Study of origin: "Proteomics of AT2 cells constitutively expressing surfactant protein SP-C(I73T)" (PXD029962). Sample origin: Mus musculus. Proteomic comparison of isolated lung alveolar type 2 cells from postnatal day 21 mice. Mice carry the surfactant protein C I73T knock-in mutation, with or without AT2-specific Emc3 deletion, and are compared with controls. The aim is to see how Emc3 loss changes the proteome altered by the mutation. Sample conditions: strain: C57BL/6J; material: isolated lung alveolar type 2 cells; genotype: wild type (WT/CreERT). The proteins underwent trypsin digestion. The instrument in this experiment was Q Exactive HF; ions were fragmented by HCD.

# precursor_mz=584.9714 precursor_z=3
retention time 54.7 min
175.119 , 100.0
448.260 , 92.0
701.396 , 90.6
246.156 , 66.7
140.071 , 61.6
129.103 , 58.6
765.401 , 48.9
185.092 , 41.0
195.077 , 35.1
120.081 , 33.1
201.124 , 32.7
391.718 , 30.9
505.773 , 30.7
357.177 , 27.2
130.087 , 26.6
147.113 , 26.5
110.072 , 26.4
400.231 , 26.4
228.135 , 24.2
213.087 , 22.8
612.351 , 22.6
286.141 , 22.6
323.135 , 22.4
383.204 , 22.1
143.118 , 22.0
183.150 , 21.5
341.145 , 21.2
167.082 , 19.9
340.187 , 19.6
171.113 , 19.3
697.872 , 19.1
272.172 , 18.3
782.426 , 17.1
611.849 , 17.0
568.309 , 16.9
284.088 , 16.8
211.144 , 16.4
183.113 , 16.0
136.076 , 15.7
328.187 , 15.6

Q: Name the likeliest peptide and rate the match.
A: {"ETQGDLVDIPERPQR": 0.99}

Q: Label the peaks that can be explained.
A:
m/z 175.119: y1
m/z 448.260: y7²⁺
m/z 765.401: y6-NH3
m/z 391.718: y6²⁺
m/z 505.773: y8²⁺
m/z 400.231: y3
m/z 213.087: b2-H2O
m/z 612.351: y10²⁺ iso1
m/z 286.141: int. GDL
m/z 383.204: y3-NH3
m/z 341.145: b3-H2O
m/z 340.187: int. IPE
m/z 697.872: y12²⁺
m/z 782.426: y6
m/z 611.849: y10²⁺
m/z 328.187: int. DLV

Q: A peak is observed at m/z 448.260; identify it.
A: At m/z 448.260 the ion is y7²⁺, which denotes the last 7 residues (IPERPQR), charge 2+.

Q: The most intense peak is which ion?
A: The peak at m/z 175.119 is assigned to y1, which represents the last residue (R), charge 1+.

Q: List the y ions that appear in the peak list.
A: y1, y3, y6, y7, y8, y10 and y12.